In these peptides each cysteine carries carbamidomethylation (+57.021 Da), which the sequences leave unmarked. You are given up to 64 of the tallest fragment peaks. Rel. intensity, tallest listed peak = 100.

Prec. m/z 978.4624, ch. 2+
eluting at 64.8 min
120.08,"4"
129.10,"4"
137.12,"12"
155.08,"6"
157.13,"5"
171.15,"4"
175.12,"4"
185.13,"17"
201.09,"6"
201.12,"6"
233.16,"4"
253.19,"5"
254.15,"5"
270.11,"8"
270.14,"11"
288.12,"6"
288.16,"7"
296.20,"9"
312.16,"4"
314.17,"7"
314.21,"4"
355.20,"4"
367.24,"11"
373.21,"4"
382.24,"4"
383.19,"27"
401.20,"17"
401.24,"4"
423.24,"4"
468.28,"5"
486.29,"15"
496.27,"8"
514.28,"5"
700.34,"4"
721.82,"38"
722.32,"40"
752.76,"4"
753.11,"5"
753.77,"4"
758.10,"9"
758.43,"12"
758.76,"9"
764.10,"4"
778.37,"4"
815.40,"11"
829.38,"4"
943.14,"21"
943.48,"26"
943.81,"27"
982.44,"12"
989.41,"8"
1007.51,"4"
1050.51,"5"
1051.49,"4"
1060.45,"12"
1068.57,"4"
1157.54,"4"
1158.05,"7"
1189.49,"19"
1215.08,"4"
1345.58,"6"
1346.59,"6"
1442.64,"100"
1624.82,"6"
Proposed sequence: IAESLPGVEACENYTFR, 0.99
Molecular formula: C85H130N22O29S
Share of listed intensity explained: 61%
Cleavages seen: 12 of 16
Taxon: Homo sapiens
Order taken from the database: I1-A2, G7-V8, N13-Y14, T15-F16
Fragment annotation: 120.08 (immonium F); 155.08 (int PG); 157.13 (a2); 175.12 (y1); 185.13 (b2); 201.09 (int AE); 201.12 (int SL); 254.15 (int PGV); 270.11 (int AES-H2O); 288.12 (int AES); 314.17 (b3); 355.20 (int SLPG); 367.24 (int LPGV); 373.21 (a4); 383.19 (b4-H2O); 401.20 (b4); 423.24 (y3); 486.29 (a5); 496.27 (b5-H2O); 514.28 (b5); 700.34 (y5); 721.82 (y12^2+); 722.32 (y12^2+ isotope); 778.37 (y13^2+); 829.38 (y6); 989.41 (y7); 1060.45 (y8); 1189.49 (y9); 1345.58 (y11); 1442.64 (y12)

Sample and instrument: Sample: Homo sapiens. Recorded for this sample: extract: whole proteome; method: triplex SILAC (light/medium/heavy), basic reversed-phase fractionation, Q Exactive; silac mix: light DMSO, medium lenalidomide 1 uM, heavy lenalidomide 10 uM; fraction: 04. The peptides come from proteins digested with trypsin. Tandem mass spectra were obtained by HCD.